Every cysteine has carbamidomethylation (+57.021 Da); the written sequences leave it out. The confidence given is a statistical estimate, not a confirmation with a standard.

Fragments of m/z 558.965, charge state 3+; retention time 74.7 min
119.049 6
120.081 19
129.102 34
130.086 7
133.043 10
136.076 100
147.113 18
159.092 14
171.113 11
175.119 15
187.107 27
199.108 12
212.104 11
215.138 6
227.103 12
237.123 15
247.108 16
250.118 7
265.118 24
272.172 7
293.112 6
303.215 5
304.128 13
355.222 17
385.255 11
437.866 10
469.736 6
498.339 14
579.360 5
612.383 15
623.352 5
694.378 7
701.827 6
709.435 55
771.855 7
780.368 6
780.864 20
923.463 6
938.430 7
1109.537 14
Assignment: LKQICCYPNILPR (99%)
PTMs: only the fixed ones | Calculated monoisotopic mass: 1673.8746 Da | Cleavages seen: 6 of 12 | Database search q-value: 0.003 | From protein: Galaxin-like repeats domain-containing protein (NEMVEDRAFT_v1g153189, A8DV00) | Neutral mass: 1673.873 Da | Order not shown by the fragments: L1-Y7
Matched peaks: 133.043 = C(cam) immonium; 136.076 = Y immonium; 175.119 = y1; 272.172 = y2; 355.222 = y6++; 385.255 = y3; 498.339 = y4; 612.383 = y5; 709.435 = y6

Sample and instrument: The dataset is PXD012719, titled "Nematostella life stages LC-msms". The sample was sourced from Nematostella vectensis. The digestion used trypsin. Acquisition: HCD on Q Exactive.